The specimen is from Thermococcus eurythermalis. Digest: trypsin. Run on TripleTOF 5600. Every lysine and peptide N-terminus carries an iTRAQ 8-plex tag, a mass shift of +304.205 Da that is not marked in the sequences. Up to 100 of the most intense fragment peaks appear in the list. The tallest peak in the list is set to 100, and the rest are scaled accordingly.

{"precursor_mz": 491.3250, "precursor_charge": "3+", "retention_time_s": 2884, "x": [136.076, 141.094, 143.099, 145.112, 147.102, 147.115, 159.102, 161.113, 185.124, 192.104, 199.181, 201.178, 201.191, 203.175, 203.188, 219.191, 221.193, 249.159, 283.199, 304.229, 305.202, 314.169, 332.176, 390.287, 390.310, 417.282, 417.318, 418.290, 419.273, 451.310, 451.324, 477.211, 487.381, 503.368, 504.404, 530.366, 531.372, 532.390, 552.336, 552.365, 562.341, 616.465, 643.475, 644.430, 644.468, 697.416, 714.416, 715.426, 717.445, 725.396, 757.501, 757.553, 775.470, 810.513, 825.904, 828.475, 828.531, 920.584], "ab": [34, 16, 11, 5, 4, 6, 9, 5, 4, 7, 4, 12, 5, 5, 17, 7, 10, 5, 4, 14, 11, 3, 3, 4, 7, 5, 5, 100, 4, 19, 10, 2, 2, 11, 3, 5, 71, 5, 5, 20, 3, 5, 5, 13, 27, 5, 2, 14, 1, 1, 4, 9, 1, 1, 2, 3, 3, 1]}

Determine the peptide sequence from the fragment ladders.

The precursor is at m/z 491.3250, its charge is 3+, and its neutral mass is 1470.953 Da.

Start at 19.018 (water plus a proton) and follow the y series from the C-terminus:
y1 451.324: +432.306 = K(+304.21)
y2 552.365: +101.041 = T
y3 715.426: +163.061 = Y
Remainder from the last y ion to MH+: 756.53 = unidentified residues

b ions in order from the N-terminus, measured from a proton (1.007):
b1 418.290: +417.283 = L/I with the terminal +304.21
b2 531.372: +113.082 = L/I
b3 644.468: +113.096 = L/I
b4 757.553: +113.085 = L/I
Whole peptide (MH+, less water) minus the last b ion: 696.40 = unidentified residues

Answer: the peptide is LLILYTK, with calculated mass 1470.964 Da. The mass differences alone cannot distinguish L from I.

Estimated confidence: high
Annotation: 418.290 -> b1, 531.372 -> b2, 136.076 -> immonium Y, 644.468 -> b3, 552.365 -> y2, 715.426 -> y3, 503.368 -> a2, 451.324 -> y1, 757.553 -> b4, 390.310 -> a1, 616.465 -> a3, 697.416 -> y3-H2O, 828.531 -> y4, 810.513 -> y4-H2O, 920.584 -> b5